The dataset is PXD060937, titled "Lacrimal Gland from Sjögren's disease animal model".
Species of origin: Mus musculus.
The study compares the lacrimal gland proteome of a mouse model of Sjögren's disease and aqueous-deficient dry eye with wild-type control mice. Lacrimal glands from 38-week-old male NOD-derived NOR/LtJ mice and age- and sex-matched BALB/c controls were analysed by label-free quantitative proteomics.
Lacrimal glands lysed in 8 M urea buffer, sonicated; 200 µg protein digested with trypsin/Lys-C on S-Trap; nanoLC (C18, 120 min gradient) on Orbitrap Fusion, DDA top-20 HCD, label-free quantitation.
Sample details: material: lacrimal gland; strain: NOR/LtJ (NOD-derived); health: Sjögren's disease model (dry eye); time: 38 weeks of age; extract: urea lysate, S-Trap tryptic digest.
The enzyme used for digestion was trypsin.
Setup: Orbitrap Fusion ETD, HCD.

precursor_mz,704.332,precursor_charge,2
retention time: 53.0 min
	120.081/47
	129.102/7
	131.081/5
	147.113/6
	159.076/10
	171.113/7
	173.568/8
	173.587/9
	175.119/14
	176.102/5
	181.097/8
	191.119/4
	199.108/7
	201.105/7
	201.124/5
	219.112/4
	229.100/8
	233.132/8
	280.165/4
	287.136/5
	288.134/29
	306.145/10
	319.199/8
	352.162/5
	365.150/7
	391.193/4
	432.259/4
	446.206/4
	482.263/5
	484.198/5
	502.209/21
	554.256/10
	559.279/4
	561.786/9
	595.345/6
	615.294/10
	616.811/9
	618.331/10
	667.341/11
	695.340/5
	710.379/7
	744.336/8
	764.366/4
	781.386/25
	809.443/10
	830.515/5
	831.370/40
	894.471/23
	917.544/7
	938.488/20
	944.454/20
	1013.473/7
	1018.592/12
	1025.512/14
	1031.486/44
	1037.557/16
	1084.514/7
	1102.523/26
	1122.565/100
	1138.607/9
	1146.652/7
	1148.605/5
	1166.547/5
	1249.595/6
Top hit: GTFASLSELHCDK (0.99)
Formula: C60H94N16O21S | Monoisotopic mass: 1406.6500 Da | Share of listed intensity explained: 44% | Neutral mass: 1406.649 Da | Residues whose order the peaks leave open: G1-T2, C11-D12
Labelled peaks:
	120.081/47 imm. F
	129.102/7 y1-18
	131.081/5 a2
	147.113/6 y1
	159.076/10 b2
	171.113/7 none
	173.568/8 none
	173.587/9 none
	175.119/14 none
	176.102/5 none
	181.097/8 none
	191.119/4 int FA-28
	199.108/7 none
	201.105/7 none
	201.124/5 int SL
	219.112/4 int FA
	229.100/8 none
	233.132/8 none
	280.165/4 none
	287.136/5 none
	288.134/29 b3-18
	306.145/10 b3
	319.199/8 none
	352.162/5 none
	365.150/7 y3
	391.193/4 none
	432.259/4 none
	446.206/4 b5-18
	482.263/5 none
	484.198/5 y4-18
	502.209/21 y4
	554.256/10 none
	559.279/4 none
	561.786/9 none
	595.345/6 none
	615.294/10 y5
	616.811/9 none
	618.331/10 none
	667.341/11 none
	695.340/5 none
	710.379/7 none
	744.336/8 y6
	764.366/4 none
	781.386/25 none
	809.443/10 none
	830.515/5 none
	831.370/40 y7
	894.471/23 none
	917.544/7 none
	938.488/20 none
	944.454/20 y8
	1013.473/7 y9-18
	1018.592/12 none
	1025.512/14 b10-18
	1031.486/44 y9
	1037.557/16 none
	1084.514/7 y10-18
	1102.523/26 y10
	1122.565/100 none
	1138.607/9 none
	1146.652/7 none
	1148.605/5 none
	1166.547/5 none
	1249.595/6 y11